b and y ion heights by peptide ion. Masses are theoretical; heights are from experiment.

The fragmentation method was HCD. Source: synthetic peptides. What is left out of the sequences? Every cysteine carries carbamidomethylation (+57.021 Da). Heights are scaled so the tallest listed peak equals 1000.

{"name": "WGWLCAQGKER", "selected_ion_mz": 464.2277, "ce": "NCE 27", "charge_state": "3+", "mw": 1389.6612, "mass_to_charge": [175.119, 216.632, 244.108, 245.143, 304.162, 309.172, 344.690, 424.706, 432.257, 481.248, 489.278, 543.271, 574.287, 602.798, 617.337, 688.374, 774.339, 848.404, 961.488], "RelativeIntensity": [87, 6, 242, 37, 56, 23, 72, 566, 26, 1000, 292, 20, 344, 878, 177, 248, 6, 235, 76], "assignment": ["y1", "y3 2+", "b2", "y4 2+", "y2", "y5 2+", "y6 2+", "y7 2+", "y3", "y8 2+", "y4", "b4", "y9 2+", "y10 2+", "y5", "y6", "b6", "y7", "y8"]}

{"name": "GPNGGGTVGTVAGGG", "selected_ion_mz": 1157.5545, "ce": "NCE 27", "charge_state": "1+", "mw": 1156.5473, "mass_to_charge": [617.325, 640.305, 897.442, 968.480], "RelativeIntensity": [556, 1000, 999, 925], "assignment": ["y8", "b8", "b11", "b12"]}

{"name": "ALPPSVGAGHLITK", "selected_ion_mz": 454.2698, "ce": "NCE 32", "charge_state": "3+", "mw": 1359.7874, "mass_to_charge": [147.113, 185.128, 248.160, 282.181, 361.245, 370.227, 398.737, 466.266, 474.329, 491.788, 500.782, 540.314, 622.356, 668.409, 796.468, 895.536, 982.568], "RelativeIntensity": [330, 108, 217, 437, 77, 75, 103, 131, 87, 91, 82, 1000, 87, 154, 659, 179, 203], "assignment": ["y1", "b2", "y2", "b3", "y3", "y7 2+", "y8 2+", "b5", "y4", "y10 2+", "b11 2+", "y11 2+", "b7", "y6", "y8", "y9", "y10"]}

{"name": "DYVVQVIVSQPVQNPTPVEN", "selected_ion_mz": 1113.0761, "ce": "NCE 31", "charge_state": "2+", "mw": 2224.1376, "mass_to_charge": [133.061, 262.103, 279.098, 361.172, 378.166, 458.225, 477.234, 559.272, 605.293, 656.325, 704.361, 770.368, 817.445, 898.427, 916.514, 1003.546, 1094.548, 1131.604, 1222.606, 1309.638], "RelativeIntensity": [16, 170, 307, 28, 588, 1000, 322, 76, 312, 555, 702, 201, 381, 70, 202, 50, 294, 28, 20, 44], "assignment": ["y1", "y2", "b2", "y3", "b3", "y4", "b4", "y5", "b5", "y6", "b6", "y7", "b7", "y8", "b8", "b9", "y10", "b10", "y11", "y12"]}

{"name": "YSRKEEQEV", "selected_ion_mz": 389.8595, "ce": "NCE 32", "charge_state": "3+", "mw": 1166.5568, "mass_to_charge": [118.086, 251.103, 397.196, 407.204, 461.225, 535.299, 664.341, 793.384], "RelativeIntensity": [1000, 210, 477, 315, 408, 250, 301, 346], "assignment": ["y1", "b2", "b6 2+", "b3", "b7 2+", "b4", "b5", "b6"]}

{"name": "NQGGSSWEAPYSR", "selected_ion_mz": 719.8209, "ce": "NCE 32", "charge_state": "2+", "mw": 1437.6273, "mass_to_charge": [175.119, 243.109, 262.151, 300.130, 357.152, 425.214, 454.717, 522.267, 531.216, 593.304, 662.799, 717.295, 722.347, 846.338, 908.426, 917.375, 995.458, 1082.490, 1139.512, 1196.533], "RelativeIntensity": [88, 506, 74, 94, 49, 36, 7, 859, 10, 732, 7, 7, 478, 9, 339, 8, 299, 185, 250, 1000], "assignment": ["y1", "b2", "y2", "b3", "b4", "y3", "y7 2+", "y4", "b6", "y5", "y12 2+", "b7", "y6", "b8", "y7", "b9", "y8", "y9", "y10", "y11"]}

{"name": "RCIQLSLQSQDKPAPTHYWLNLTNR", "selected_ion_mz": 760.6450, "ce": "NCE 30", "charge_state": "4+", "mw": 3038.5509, "mass_to_charge": [175.119, 279.644, 289.162, 336.187, 379.703, 390.210, 430.223, 500.274, 503.294, 540.285, 543.790, 558.282, 570.974, 608.815, 609.316, 617.337, 654.339, 671.366, 681.013, 707.865, 708.693, 723.699, 730.421, 743.383, 758.398, 761.394, 770.720, 791.910, 808.414, 813.425, 846.429, 855.957, 871.482, 912.475, 913.471, 916.500, 977.500, 981.005, 999.540, 1021.016, 1062.536, 1079.563, 1085.045, 1086.572, 1214.631, 1216.622, 1329.658, 1414.723, 1582.812], "RelativeIntensity": [29, 15, 10, 12, 33, 35, 27, 13, 29, 19, 16, 50, 18, 45, 42, 137, 123, 78, 17, 59, 66, 15, 190, 36, 102, 1000, 36, 135, 26, 27, 15, 36, 117, 91, 83, 220, 26, 65, 59, 67, 15, 121, 27, 20, 14, 14, 32, 10, 13], "assignment": ["y1", "b4 2+", "y2", "b5 2+", "b6 2+", "y3", "b3", "b8 2+", "y4", "y8 2+", "b9 2+", "b4", "y14 3+", "y9 2+", "y15 3+", "y5", "b17 3+", "b5", "y17 3+", "y11 2+", "b18 3+", "y18 3+", "y6", "y12 2+", "b6", "y19 3+", "b19 3+", "y13 2+", "b20 3+", "b14 2+", "b21 3+", "y14 2+", "b7", "b16 2+", "y15 2+", "y7", "y16 2+", "b17 2+", "b8", "y17 2+", "b18 2+", "y8", "y18 2+", "b9", "b10", "y9", "b11", "y11", "y13"]}

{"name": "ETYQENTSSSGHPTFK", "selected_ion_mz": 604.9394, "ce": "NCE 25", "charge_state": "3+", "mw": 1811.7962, "mass_to_charge": [147.113, 231.098, 430.717, 474.233, 492.282, 524.757, 581.778, 646.299, 686.362, 710.329, 773.394, 791.860, 842.384, 860.426, 947.458], "RelativeIntensity": [124, 320, 132, 252, 253, 221, 464, 1000, 79, 623, 70, 853, 66, 185, 117], "assignment": ["y1", "b2", "y8 2+", "y9 2+", "y4", "y10 2+", "y11 2+", "y12 2+", "y6", "y13 2+", "y7", "y14 2+", "y15 2+", "y8", "y9"]}